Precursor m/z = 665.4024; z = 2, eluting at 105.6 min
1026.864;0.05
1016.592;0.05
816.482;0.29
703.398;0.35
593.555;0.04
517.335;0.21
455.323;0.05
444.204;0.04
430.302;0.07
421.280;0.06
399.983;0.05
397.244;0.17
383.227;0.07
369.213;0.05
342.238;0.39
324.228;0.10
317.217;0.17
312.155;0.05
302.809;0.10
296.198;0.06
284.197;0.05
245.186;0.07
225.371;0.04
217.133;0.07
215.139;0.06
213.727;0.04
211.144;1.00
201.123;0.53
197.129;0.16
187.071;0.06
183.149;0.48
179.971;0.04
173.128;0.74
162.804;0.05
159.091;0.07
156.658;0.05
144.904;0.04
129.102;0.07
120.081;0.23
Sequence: SLITVIGESLGLK
Assignment confidence: near certain, 99%
Modifications: none; Theoretical neutral mass: 1328.7915 Da; Precursor error: -1.0 ppm; Explained intensity: 48%; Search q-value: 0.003; Taxon: Saccharomyces cerevisiae
Assigned peaks: a2 (173.128); b2 (201.123); y7 (703.398); y8 (816.482); y5 (517.335); y3 (317.217); b4-H2O (397.244); IT-H2O internal (197.129); y4 (430.302); y1-H2O (129.102); GE internal (187.071); IT internal (215.139); b3-H2O (296.198); y10 (1016.592); LGL internal (284.197)

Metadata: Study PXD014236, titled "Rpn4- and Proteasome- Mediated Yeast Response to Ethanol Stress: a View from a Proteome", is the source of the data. Sample species: Saccharomyces cerevisiae. Sample conditions: medium: YPD. Digestion: trypsin. Note that the instrument was Q Exactive HF.